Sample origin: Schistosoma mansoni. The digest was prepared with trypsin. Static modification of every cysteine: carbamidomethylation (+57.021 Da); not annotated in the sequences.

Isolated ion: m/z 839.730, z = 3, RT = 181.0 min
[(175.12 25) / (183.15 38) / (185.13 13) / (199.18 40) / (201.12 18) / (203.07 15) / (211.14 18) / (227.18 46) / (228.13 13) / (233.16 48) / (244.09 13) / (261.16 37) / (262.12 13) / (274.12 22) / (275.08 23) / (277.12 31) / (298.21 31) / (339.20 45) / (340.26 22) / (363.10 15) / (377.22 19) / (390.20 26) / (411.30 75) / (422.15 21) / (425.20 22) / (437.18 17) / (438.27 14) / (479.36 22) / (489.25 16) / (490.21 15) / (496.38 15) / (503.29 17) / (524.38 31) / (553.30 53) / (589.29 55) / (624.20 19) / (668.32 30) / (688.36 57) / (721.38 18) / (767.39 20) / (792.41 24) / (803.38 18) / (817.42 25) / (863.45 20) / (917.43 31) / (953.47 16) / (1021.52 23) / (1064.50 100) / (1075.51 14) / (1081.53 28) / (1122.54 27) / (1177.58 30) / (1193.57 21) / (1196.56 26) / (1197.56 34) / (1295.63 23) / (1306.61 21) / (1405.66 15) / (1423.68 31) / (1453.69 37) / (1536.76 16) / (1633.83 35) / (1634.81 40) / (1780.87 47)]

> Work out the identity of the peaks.
425.20 y3+, 553.30 y4+, 668.32 y5+, 767.39 y6+, 953.47 y7+, 1081.53 y8+, 1196.56 y9+, 1295.63 y10+, 1423.68 y11+, 1536.76 y12+, 1633.83 y13+, 817.42 y13++, 1780.87 y14+, 203.07 b2+, 363.10 b3+, 624.20 b5+, 1064.50 y8-NH3+, 1405.66 y11-H2O+, 339.20 int PIQ, 422.15 int CNF, 438.27 int PIQV, 1197.56 y9+ isotope

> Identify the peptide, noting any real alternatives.
SDCNFIFPIQVDQWVDKYDK (99%)

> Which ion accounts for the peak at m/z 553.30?
The peak at m/z 553.30 comes from y4+, that is, the last 4 residues (KYDK), charge 1+.

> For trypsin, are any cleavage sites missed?
Total missed: 1 (after K17).